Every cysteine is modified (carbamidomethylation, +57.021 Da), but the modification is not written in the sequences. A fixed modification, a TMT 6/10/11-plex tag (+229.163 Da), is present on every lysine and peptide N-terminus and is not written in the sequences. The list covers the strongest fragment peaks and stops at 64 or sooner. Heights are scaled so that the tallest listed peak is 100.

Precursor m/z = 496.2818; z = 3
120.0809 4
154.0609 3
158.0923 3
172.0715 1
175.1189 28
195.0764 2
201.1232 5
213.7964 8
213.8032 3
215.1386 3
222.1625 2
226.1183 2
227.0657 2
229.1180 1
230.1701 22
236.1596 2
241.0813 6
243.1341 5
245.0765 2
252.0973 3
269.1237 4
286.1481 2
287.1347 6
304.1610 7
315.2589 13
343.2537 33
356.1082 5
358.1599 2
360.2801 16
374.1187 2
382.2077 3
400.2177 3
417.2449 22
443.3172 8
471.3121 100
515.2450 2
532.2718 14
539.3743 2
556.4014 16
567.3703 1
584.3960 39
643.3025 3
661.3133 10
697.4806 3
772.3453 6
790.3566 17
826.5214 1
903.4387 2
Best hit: IQLLEEELDR [0.99]
Calculated monoisotopic mass: 1485.8242 Da; Precursor mass error: -0.4 ppm; Cleavages seen: 7 of 9; Neutral mass: 1485.824 Da; Order not fixed by the main ion series: E7-D9
Fragment matches:
- 158.09: y1-NH3
- 175.12: y1
- 201.12: internal LD-CO
- 215.14: internal LE-CO
- 229.12: internal LD
- 230.17: cleaved tag
- 243.13: internal LE
- 315.26: a1
- 343.25: b1
- 358.16: internal ELD
- 443.32: a2
- 471.31: b2
- 515.25: y4-NH3
- 532.27: y4
- 556.40: a3
- 567.37: b3-NH3
- 584.40: b3
- 643.30: y5-H2O
- 661.31: y5
- 697.48: b4
- 772.35: y6-H2O
- 790.36: y6
- 826.52: b5
- 903.44: y7

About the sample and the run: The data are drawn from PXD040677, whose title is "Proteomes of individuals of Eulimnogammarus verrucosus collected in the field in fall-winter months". The sample: organism: Eulimnogammarus verrucosus; material: whole body; setting: lake littoral, field collected. Protease: trypsin. Measured on Q Exactive HF. Charge deconvolution was applied to those fragments whose charge was readable.